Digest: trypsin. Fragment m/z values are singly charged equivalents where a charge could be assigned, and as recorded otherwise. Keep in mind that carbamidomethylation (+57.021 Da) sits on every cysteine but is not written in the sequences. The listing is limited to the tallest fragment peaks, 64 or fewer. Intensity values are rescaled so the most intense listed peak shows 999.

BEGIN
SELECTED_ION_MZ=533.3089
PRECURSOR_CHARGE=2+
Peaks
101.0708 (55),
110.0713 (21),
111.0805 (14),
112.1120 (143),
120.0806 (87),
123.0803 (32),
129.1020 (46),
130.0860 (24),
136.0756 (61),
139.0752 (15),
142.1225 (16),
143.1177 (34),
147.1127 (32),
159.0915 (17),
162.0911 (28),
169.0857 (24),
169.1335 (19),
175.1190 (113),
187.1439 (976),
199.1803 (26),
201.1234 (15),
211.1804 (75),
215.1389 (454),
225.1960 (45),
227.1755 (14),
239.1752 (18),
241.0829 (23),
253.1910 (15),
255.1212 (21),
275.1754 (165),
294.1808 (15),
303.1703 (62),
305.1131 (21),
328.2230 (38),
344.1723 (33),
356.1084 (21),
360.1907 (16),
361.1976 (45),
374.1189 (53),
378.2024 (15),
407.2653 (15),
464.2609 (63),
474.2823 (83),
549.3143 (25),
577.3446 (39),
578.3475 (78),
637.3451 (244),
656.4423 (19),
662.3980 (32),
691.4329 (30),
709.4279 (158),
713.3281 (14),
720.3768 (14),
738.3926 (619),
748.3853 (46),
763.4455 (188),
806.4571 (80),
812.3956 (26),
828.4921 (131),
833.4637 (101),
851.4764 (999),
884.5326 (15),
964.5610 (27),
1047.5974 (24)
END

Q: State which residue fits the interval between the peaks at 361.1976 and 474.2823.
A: The residue matching the gap of 113.0847 is leucine or isoleucine (L/I), residue mass 113.0841.

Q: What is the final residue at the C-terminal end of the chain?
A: R (arginine).

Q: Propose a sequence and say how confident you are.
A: TLLTYLWR (very high, 99%)

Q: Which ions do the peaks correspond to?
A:
136.0756,immonium Y
159.0915,immonium W
175.1190,y1
187.1439,a2
199.1803,int LL-CO
215.1389,b2
227.1755,int LL
328.2230,b3
344.1723,y2-NH3
360.1907,int LTY-H2O
361.1976,y2
378.2024,int LTY
474.2823,y3
637.3451,y4
720.3768,y5-H2O
738.3926,y5
833.4637,y6-H2O
851.4764,y6
964.5610,y7

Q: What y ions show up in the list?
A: y1, y2, y3, y4, y5, y6 and y7.

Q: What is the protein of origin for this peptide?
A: Serrate RNA effector molecule isoform X1 (LOC104214238, A0A1U7VB37, Nicotiana sylvestris), residues 418 to 425; the same sequence is also encoded elsewhere (other genes: 2).

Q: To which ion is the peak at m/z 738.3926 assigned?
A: m/z 738.3926: y5, the last 5 residues (TYLWR), charge 1+.